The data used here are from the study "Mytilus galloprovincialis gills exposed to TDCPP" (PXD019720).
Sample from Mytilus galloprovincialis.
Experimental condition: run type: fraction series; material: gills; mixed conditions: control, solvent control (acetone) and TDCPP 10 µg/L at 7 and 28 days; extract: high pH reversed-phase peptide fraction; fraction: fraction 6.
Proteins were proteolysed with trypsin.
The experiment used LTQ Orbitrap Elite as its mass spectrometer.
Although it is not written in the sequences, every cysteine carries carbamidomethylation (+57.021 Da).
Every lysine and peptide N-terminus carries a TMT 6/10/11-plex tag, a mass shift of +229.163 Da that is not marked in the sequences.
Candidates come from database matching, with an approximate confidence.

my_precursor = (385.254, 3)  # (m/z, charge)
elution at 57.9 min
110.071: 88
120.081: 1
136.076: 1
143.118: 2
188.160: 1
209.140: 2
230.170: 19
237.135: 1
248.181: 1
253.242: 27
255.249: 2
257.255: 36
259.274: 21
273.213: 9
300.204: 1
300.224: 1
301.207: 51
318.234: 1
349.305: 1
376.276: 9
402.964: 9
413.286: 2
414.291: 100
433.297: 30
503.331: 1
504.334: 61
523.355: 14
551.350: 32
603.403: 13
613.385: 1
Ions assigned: {"y1": 376.276, "y2": 433.297, "y3": 504.334, "y4": 603.403, "b1": 301.207, "b2": 414.291, "b3": 551.350, "a1": 273.213, "a3": 523.355, "int. HV-CO": 209.140, "int. HV": 237.135, "immonium H": 110.071, "cleaved tag": 230.170}
Best hit: AIHVAGK, 99%
Mods: only the fixed ones | Theoretical neutral mass: 1152.7385 Da | Backbone bonds with an ion: 6 of 6